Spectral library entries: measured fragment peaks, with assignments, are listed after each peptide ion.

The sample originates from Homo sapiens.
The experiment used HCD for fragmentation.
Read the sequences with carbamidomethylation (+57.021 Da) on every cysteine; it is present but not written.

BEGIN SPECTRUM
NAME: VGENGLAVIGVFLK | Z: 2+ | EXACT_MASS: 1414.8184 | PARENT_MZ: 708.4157
1) (120.081, 17) imm. F
2) (129.102, 13) a2
3) (130.086, 8) y1-NH3
4) (143.118, 6) internal GL-CO
5) (147.113, 14) y1
6) (157.097, 18) b2
7) (159.076, 3) internal GE-CO
8) (169.134, 4)
9) (171.113, 5) internal GL
10) (172.071, 5) internal NG
11) (175.119, 4)
12) (187.071, 12) internal GE
13) (197.129, 3)
14) (215.139, 3)
15) (225.160, 4)
16) (226.083, 6) internal EN-H2O
17) (233.165, 5) internal FL-CO
18) (242.150, 4) internal GLA
19) (242.187, 4) y2-H2O
20) (244.094, 6) internal EN
21) (258.145, 4) a3
22) (259.144, 3)
23) (260.197, 15) y2
24) (261.160, 3) internal FL
25) (268.130, 3) b3-H2O
26) (270.181, 6) internal VIG
27) (283.104, 5) internal GEN-H2O
28) (285.156, 14) internal NGL
29) (286.139, 13) b3
30) (301.114, 14) internal GEN
31) (304.165, 11) internal GVF
32) (339.166, 4)
33) (341.218, 9) internal GLAV
34) (351.166, 5)
35) (355.161, 7)
36) (356.193, 3) internal NGLA
37) (358.135, 7) internal GENG
38) (368.193, 3)
39) (369.176, 6)
40) (383.155, 11) b4-NH3
41) (389.256, 5) y3-H2O
42) (392.240, 3)
43) (396.187, 6)
44) (400.183, 6) b4
45) (407.265, 37) y3
46) (408.189, 3)
47) (412.184, 7)
48) (417.249, 10) internal IGVF
49) (426.198, 10)
50) (436.183, 4)
51) (438.233, 5)
52) (440.176, 21) b5-NH3
53) (440.283, 8)
54) (443.225, 4)
55) (454.193, 6)
56) (455.261, 4)
57) (457.204, 5) b5
58) (458.308, 5)
59) (465.734, 3)
60) (467.226, 4)
61) (471.221, 3)
62) (474.271, 4)
63) (488.287, 4)
64) (495.259, 3)
65) (497.239, 4)
66) (506.336, 7) y4
67) (507.258, 3)
68) (516.319, 3)
69) (525.275, 11)
70) (530.332, 3)
71) (553.265, 7) b6-NH3
72) (563.355, 49) y5
73) (587.355, 13)
74) (596.302, 5)
75) (606.291, 4)
76) (623.317, 4) b7-H2O
77) (624.298, 10) b7-NH3
78) (641.329, 5) b7
79) (676.439, 54) y6
80) (686.417, 4)
81) (700.434, 4)
82) (723.368, 3) b8-NH3
83) (775.507, 51) y7
84) (783.471, 23)
85) (839.008, 6)
86) (846.544, 100) y8
87) (897.458, 5)
88) (903.531, 6)
89) (910.504, 3) b10
90) (959.629, 18) y9
91) (977.062, 4)
92) (1016.650, 31) y10
93) (1113.661, 3) y11-NH3
94) (1126.631, 3)
95) (1130.693, 22) y11
96) (1209.661, 4)
97) (1227.673, 3)
98) (1299.734, 4) y13-NH3
99) (1316.760, 12) y13
100) (1317.745, 4)
END SPECTRUM
Confidence: 99%

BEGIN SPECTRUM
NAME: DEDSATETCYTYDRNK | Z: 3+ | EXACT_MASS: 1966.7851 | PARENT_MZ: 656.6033
1) (101.071, 3)
2) (102.055, 26) imm. E
3) (110.072, 14)
4) (116.071, 3)
5) (119.082, 7)
6) (129.103, 16) y1-H2O
7) (130.050, 7)
8) (131.082, 8) y2 2+
9) (133.043, 11) imm. C(cam)
10) (136.040, 2)
11) (136.076, 18) imm. Y
12) (139.050, 2)
13) (140.071, 2)
14) (145.097, 3) internal AT-CO
15) (147.077, 4)
16) (147.113, 4) y1
17) (153.066, 3)
18) (155.082, 7) internal AT-H2O
19) (157.061, 9)
20) (159.076, 9) internal SA
21) (172.061, 4)
22) (173.093, 8) internal AT
23) (175.071, 4) internal DS-CO
24) (175.119, 4)
25) (181.061, 44)
26) (185.056, 13) internal DS-H2O
27) (185.092, 8)
28) (199.072, 23)
29) (200.056, 3)
30) (203.067, 13) internal DS
31) (203.103, 14) internal TE-CO
32) (213.087, 9) internal TE-H2O
33) (217.082, 100) a2
34) (226.119, 3)
35) (227.066, 3) b2-H2O
36) (227.102, 7)
37) (228.098, 3)
38) (231.098, 21) internal TE
39) (234.091, 2) internal TC-CO
40) (242.114, 7) internal SAT-H2O
41) (244.129, 10) y2-NH3
42) (245.077, 43) b2
43) (252.098, 3)
44) (256.093, 14) internal DSA-H2O
45) (260.124, 4) internal SAT
46) (262.085, 9) internal TC
47) (270.109, 4)
48) (272.136, 3) internal DR
49) (274.103, 3) internal DSA
50) (284.125, 3)
51) (288.120, 3)
52) (289.163, 3)
53) (296.088, 3)
54) (296.106, 3) internal CY-CO
55) (300.082, 2)
56) (314.135, 3) internal TET-H2O
57) (316.096, 9)
58) (324.083, 3)
59) (324.101, 2) internal CY
60) (332.145, 2) internal TET
61) (339.130, 4)
62) (342.093, 3) b3-H2O
63) (357.141, 3)
64) (360.104, 10) b3
65) (367.124, 3)
66) (385.116, 3)
67) (398.702, 3) y6 2+
68) (400.229, 3) y3-NH3
69) (417.257, 24) y3
70) (429.124, 4) b4-H2O
71) (430.138, 8)
72) (458.236, 3)
73) (486.182, 2)
74) (522.235, 3)
75) (532.283, 6) y4
76) (560.249, 3) y8 2+
77) (587.277, 7)
78) (610.772, 13) y9 2+
79) (651.277, 9)
80) (675.793, 2)
81) (686.349, 14)
82) (695.347, 9) y5
83) (725.817, 9) y11 2+
84) (750.348, 14)
85) (779.374, 7) y6-NH3
86) (796.396, 24) y6
87) (831.361, 4)
88) (913.482, 2)
89) (914.480, 3)
90) (942.436, 4) y7-NH3
91) (959.461, 25) y7
92) (1092.435, 7)
93) (1102.469, 2) y8-NH3
94) (1119.488, 21) y8
95) (1203.516, 7) y9-NH3
96) (1220.542, 26) y9
97) (1349.564, 3)
98) (1417.586, 2)
99) (1800.250, 2)
100) (1975.479, 2)
END SPECTRUM
Confidence: 99%